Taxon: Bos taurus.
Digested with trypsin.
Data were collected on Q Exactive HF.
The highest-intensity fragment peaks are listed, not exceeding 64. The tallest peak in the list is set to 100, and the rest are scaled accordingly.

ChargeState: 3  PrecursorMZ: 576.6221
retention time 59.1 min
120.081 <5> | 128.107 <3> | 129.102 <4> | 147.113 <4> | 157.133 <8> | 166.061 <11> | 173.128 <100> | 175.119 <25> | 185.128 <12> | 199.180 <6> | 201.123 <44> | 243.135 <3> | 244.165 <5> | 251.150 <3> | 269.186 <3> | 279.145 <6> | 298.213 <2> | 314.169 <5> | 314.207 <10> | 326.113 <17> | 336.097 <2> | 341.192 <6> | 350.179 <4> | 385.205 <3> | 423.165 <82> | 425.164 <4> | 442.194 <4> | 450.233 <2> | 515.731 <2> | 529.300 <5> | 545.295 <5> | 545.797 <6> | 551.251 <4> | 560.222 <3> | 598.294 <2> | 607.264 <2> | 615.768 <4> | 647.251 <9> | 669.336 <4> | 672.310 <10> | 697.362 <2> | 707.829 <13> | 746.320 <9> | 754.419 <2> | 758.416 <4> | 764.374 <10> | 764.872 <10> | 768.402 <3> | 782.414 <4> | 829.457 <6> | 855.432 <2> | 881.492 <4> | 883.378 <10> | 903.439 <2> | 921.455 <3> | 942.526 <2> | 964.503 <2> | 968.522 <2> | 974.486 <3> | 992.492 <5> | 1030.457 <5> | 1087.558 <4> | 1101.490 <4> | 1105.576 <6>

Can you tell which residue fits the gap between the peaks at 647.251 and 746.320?
Taking the difference yields 99.069, in agreement with valine (V), residue mass 99.068.

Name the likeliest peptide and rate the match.
  SLLALEAFHVSHPC[+47.9847]R | 90%

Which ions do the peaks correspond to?
175.119 → y1
326.113 → y2
423.165 → y3
560.222 → y4
647.251 → y5
746.320 → y6
883.378 → y7
442.194 → y7 2+
1030.457 → y8
515.731 → y8 2+
1101.490 → y9
551.251 → y9 2+
615.768 → y10 2+
672.310 → y11 2+
707.829 → y12 2+
764.374 → y13 2+
201.123 → b2
314.207 → b3
173.128 → a2
157.133 → internal-LA-CO
185.128 → internal-LA
243.135 → internal-LE
298.213 → internal-LLA
314.169 → internal-ALE
385.205 → internal-ALEA
120.081 → Imm-F
764.872 → y13 2+ M+1

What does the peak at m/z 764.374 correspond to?
Identity of m/z 764.374: y13 2+ - the last 13 residues (LALEAFHVSHPCR), charge 2+.

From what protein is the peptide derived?
Maleylacetoacetate isomerase (GSTZ1, A0AAA9TXU3), residues 311 to 325.